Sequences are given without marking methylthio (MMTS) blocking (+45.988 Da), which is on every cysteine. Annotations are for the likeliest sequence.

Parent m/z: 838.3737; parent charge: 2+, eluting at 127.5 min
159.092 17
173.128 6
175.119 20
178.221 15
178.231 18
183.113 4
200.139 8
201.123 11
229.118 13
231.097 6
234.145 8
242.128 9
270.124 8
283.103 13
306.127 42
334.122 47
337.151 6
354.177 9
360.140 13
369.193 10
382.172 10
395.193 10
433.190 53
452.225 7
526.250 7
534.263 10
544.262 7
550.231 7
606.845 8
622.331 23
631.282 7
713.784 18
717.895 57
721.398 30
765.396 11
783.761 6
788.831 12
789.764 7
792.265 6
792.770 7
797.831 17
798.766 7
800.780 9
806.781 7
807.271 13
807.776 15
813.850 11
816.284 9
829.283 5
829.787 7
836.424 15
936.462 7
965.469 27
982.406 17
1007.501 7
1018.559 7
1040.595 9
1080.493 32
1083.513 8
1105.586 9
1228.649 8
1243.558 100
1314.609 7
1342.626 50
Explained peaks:
W immonium 159.092
y1 175.119
b2-CH4SO 270.124
a2 306.127
b2 334.122
b3-CH4SO 369.193
b3 433.190
y3 452.225
y5 622.331
y6 721.398
y7 836.424
y8 965.469
y9 1080.493
y10 1243.558
y11 1342.626
Likeliest peptide: M(+15.99)WVYDEDVGINYR
Assignment confidence: 95%
Elemental formula: C75H106N18O24S
Precursor mass error: -1.2 ppm
Matched intensity: 49%
Backbone bonds with an ion: 9 of 12
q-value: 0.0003
Protein's organism: Mus musculus
Cleavage: one end was not made by the enzyme

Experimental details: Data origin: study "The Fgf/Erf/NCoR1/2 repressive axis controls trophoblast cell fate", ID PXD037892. The material is from Mus musculus. Sample conditions: strain: TSGFP trophoblast stem cell line; material: trophoblast stem cells; genotype: Tbl1x-3xFlag overexpression; treatment: PD0325901; dose: 3 µM; extract: anti-FLAG co-immunoprecipitation of nuclear extract, on-bead digest; method: Orbitrap Fusion Lumos. Peptides were produced with trypsin as the protease. Which fragmentation method? HCD.